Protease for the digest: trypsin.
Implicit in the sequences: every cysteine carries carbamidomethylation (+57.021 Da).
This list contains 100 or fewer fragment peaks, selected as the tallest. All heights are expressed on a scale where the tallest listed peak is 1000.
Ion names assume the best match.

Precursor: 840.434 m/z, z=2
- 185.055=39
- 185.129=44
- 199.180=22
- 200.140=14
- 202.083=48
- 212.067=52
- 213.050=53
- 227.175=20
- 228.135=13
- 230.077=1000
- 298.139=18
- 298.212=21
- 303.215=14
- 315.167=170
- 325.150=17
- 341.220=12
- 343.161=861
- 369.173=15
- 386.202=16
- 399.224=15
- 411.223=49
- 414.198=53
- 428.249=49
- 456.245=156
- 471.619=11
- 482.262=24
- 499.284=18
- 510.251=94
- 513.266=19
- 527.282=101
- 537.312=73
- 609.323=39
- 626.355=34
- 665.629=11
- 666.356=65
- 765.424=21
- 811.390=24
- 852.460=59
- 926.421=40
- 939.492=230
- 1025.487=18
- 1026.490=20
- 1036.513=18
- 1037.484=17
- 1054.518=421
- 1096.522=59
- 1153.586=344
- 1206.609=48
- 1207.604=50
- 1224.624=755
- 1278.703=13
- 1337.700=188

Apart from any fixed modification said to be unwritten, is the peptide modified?
No, nothing to report.

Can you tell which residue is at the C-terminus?
Lysine, i.e. K.

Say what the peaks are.
185.13 int. IA, 199.18 int. LI-CO, 200.14 int. NL-CO, 202.08 a2, 212.07 b2-H2O, 213.05 b2-NH3, 227.18 int. LI, 228.14 int. NL, 230.08 b2, 298.21 int. LIA, 303.22 y2, 315.17 a3, 325.15 b3-H2O, 341.22 int. NLI, 343.16 b3, 399.22 int. IAVD, 428.25 a4, 456.25 b4, 499.28 a5, 510.25 b5-NH3, 527.28 b5, 537.31 y4, 609.32 b6-NH3, 626.36 b6, 666.36 y5, 765.42 y6, 811.39 b8-NH3, 852.46 y7, 939.49 y8, 1036.51 y9-H2O, 1037.48 y9-NH3, 1054.52 y9, 1153.59 y10, 1206.61 y11-H2O, 1207.60 y11-NH3, 1224.62 y11, 1337.70 y12

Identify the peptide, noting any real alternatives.
DNLIAVDSSVESFRK (confidence 0.99)

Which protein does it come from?
Cag pathogenicity island protein (cagA, Q8KZI5, Helicobacter pylori), residues 102 to 116.

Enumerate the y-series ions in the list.
y2, y4, y5, y6, y7, y8, y9, y10, y11 and y12.

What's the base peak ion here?
The identity of the m/z 230.077 peak is b2: the first 2 residues (DN), charge 1+.

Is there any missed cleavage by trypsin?
The missed-cleavage count is 1, with no cut after R14.